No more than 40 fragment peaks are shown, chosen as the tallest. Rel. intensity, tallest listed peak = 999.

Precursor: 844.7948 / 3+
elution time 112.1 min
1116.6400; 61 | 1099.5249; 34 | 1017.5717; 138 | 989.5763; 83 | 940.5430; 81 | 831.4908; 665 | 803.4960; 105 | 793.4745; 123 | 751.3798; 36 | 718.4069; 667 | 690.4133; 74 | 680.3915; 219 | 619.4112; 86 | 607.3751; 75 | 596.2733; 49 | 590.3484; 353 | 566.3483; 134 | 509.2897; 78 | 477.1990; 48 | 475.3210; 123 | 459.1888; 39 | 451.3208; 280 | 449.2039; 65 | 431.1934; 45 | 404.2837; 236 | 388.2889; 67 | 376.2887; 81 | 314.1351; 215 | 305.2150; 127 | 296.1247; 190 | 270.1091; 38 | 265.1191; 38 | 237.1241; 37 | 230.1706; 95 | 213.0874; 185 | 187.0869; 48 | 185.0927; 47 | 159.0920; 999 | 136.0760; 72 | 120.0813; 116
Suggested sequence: [+304.2071]-VADQLWVPDTYFLNDK[+304.2071]
Certainty: 99%
Competing matches: none
Mods: a TMTpro tag on the N-terminus and a TMTpro tag on K16; Chemical formula: C106[13C]14H180N22[15N]4O33; Theoretical neutral mass: 2531.3557 Da; Error: +2.7 ppm; Matched intensity: 88%; Bonds covered: 12 of 15; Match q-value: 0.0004; Neutral mass: 2531.363 Da; Order not shown by the fragments: P8-Y11
What each peak is:
  120.0813 immonium F
  136.0760 immonium Y
  159.0920 immonium W
  185.0927 int(PD-CO)
  213.0874 int(PD)
  237.1241 int(TY-CO)
  265.1191 int(TY)
  296.1247 int(PDT-H2O)
  305.2150 tag ion
  314.1351 int(PDT)
  376.2887 a1
  404.2837 b1
  451.3208 y1
  475.3210 b2
  477.1990 int(PDTY)
  566.3483 y2
  590.3484 b3
  680.3915 y3
  690.4133 a4
  718.4069 b4
  793.4745 y4
  803.4960 a5
  831.4908 b5
  940.5430 y5
  989.5763 a6
  1017.5717 b6
  1116.6400 b7

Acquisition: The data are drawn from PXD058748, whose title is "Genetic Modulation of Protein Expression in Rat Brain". The analysed material came from Rattus norvegicus. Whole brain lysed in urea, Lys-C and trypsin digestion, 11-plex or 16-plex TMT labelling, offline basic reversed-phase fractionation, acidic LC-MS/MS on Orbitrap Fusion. Recorded for this sample: material: whole brain. The peptides come from proteins digested with trypsin. Fragmentation: HCD; instrument: Orbitrap Fusion.